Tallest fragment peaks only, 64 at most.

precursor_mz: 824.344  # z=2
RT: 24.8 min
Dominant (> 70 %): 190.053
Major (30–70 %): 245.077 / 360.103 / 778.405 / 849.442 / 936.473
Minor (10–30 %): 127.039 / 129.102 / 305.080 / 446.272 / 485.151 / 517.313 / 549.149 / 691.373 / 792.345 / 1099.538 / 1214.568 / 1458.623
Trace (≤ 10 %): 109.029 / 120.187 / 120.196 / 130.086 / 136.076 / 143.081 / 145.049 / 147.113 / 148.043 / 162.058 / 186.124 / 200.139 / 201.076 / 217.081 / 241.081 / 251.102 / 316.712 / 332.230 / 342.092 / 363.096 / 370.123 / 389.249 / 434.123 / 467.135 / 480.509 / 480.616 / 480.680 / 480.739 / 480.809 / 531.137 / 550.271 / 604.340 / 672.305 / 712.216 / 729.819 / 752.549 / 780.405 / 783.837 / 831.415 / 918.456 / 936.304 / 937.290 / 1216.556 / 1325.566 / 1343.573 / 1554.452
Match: (+42.01)-M(+15.99)DEDYSASSSAGGGKK (prob. 99%)
Modifications: acetylation on the N-terminus and oxidation on M1 | Chemical formula: C65H102N18O30S | Matched intensity: 84% | Backbone bonds with an ion: 14 of 15 | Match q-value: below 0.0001 | Measured neutral mass: 1646.673 Da | Stretches of unproven order: G14-K15
Matched peaks: 129.102 y1-H2O, 130.086 y1-NH3, 136.076 Y immonium, 147.113 y1, 162.058 a1, 186.124 int(GK), 190.053 b1, 217.081 int(DE-CO), 241.081 b2-CH4SO, 245.077 int(DE), 251.102 int(YS), 305.080 b2, 332.230 y3, 342.092 int(DED-H2O), 360.103 int(DED), 370.123 b3-CH4SO, 389.249 y4, 434.123 b3, 446.272 y5, 485.151 b4-CH4SO, 517.313 y6, 531.137 b4-H2O, 549.149 b4, 550.271 y12²⁺, 604.340 y7, 672.305 y14²⁺, 691.373 y8, 712.216 b5, 729.819 y15²⁺, 778.405 y9, 792.345 precursor-CH4SO²⁺, 849.442 y10, 918.456 y11-H2O, 936.473 y11, 1099.538 y12, 1214.568 y13, 1458.623 y15

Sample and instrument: Sample from Drosophila melanogaster. Enzyme used for proteolysis: trypsin. Data were collected with HCD fragmentation on Q Exactive.